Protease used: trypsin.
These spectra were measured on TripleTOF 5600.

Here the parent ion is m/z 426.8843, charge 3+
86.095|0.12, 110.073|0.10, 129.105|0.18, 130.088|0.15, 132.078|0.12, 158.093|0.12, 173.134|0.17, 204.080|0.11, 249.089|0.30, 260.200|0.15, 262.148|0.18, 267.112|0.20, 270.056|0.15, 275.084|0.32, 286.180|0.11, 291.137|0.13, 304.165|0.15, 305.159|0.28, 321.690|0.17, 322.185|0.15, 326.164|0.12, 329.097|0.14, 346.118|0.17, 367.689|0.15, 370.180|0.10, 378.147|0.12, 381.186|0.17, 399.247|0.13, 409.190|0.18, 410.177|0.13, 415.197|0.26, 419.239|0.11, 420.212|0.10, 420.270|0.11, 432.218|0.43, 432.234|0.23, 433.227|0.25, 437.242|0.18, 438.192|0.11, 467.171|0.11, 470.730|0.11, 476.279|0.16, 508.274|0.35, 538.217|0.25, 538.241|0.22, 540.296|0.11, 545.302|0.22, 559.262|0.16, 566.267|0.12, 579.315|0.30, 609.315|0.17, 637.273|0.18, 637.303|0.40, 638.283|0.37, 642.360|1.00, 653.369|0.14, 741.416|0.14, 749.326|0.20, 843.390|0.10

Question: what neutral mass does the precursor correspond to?
With 1.00728 as the proton mass, (m/z − 1.00728) × 3 = 1277.631 Da.

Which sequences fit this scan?
AAEHEVPLQER
Match confidence: very high

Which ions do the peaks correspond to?
| m/z | ion |
|---|---|
| 86.095 | L/I immonium |
| 110.073 | H immonium |
| 158.093 | y(1)-NH3 |
| 304.165 | y(2) |
| 381.186 | a(4) |
| 409.190 | b(4) |
| 415.197 | y(3)-NH3 |
| 432.218 | y(3) |
| 538.217 | b(5) |
| 545.302 | y(4) |
| 637.303 | b(6) |
| 642.360 | y(5) |
| 741.416 | y(6) |